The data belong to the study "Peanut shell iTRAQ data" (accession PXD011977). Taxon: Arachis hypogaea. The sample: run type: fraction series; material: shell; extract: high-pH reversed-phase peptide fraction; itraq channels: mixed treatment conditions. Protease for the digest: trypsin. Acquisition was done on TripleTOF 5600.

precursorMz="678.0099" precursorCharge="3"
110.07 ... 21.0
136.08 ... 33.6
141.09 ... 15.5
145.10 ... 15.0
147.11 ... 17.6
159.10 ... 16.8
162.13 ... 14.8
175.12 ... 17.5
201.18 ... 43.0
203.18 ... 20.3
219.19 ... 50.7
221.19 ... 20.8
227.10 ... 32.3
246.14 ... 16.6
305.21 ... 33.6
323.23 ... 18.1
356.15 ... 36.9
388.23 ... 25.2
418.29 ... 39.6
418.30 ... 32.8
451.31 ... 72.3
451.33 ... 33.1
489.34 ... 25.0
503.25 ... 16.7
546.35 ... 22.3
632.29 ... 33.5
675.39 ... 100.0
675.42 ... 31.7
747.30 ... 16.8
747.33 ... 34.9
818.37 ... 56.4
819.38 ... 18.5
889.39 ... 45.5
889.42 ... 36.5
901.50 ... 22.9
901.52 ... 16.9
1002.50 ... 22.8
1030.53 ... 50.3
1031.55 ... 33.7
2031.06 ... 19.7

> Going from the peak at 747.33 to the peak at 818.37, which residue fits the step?
Observed 71.04, residue mass 71.04, matched to alanine (A).

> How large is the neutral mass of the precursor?
Applying (m/z − 1.00728) × 3 yields 2031.008 Da.

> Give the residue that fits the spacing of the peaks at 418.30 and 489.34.
The observed gap, 71.04, agrees with the residue mass of alanine (A), 71.04.

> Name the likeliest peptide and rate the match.
1) (itraq8)-LAGEPEEIAADEDNVR | 0.99

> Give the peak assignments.
175.12 is y1, 356.15 is int(EPE), 388.23 is y3, 418.30 is b1, 489.34 is b2, 546.35 is b3, 632.29 is y5, 675.39 is b4, 747.33 is y6, 818.37 is y7, 889.39 is y8, 901.50 is b6, 1002.50 is y9, 1030.53 is b7

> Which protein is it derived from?
Clustered mitochondria protein homolog (Ahy_A08g040321, A0A445BZL8), residues 769 to 784 (not unique: other genes encoding it, 1).

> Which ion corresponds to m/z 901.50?
The identity of the m/z 901.50 peak is b6: the first 6 residues (LAGEPE), charge 1+.

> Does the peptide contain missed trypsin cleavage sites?
The peptide contains none.